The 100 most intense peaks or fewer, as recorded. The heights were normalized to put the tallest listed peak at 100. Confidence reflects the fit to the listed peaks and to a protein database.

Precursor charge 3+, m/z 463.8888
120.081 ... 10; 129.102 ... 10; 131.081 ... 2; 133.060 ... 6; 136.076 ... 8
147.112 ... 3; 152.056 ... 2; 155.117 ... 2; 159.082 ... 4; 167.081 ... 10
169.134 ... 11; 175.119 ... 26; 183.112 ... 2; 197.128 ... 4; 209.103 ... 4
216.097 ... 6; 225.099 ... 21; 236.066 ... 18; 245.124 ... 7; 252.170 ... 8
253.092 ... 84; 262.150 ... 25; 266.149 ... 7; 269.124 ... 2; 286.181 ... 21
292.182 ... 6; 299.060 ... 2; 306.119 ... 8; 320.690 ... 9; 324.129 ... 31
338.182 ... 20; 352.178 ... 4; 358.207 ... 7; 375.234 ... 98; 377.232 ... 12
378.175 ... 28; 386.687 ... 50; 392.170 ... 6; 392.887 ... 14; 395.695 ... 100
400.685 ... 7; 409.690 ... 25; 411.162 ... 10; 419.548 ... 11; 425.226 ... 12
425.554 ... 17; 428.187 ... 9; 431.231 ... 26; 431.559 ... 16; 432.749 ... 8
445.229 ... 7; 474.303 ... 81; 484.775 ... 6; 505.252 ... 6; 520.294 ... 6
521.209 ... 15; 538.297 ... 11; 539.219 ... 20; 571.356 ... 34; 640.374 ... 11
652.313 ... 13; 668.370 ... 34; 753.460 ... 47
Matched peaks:
175.119  y1 +R
262.150  y2 +S
375.234  y3 +L
474.303  y4 +V
571.356  y5 +P
286.181  y5++
253.092  b2 +DH
324.129  b3 +A
411.162  b4 +S
539.219  b5 +Q
245.124  y2-NH3
358.207  y3-NH3
640.374  y6-H3PO4
320.690  y6-H3PO4++
753.460  y7-H3PO4
377.232  y7-H3PO4++
484.775  y9-H3PO4++
520.294  y10-H3PO4++
306.119  b3-H2O
521.209  b5-H2O
409.690  b8-H3PO4++
225.099  a2
431.231  precursor-H3PO4+++
169.134  int. PV-CO
197.128  int. PV
209.103  int. HA
216.097  int. SQ
Peptide: DHASQLS[Phospho]PVLSR [99%]
Modified residues: phosphorylation on S7; Monoisotopic mass: 1388.6449 Da; Precursor error: -0.3 ppm; Cleavages seen: 9 of 11; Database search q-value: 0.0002; Protein match: Zinc finger CCCH domain-containing protein 3 (ZC3H3, Q8IXZ2); Order taken from the database: D1-H2, L6-S7

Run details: Source organism: Homo sapiens. Protease: trypsin. The experiment used Q Exactive Plus as its mass spectrometer.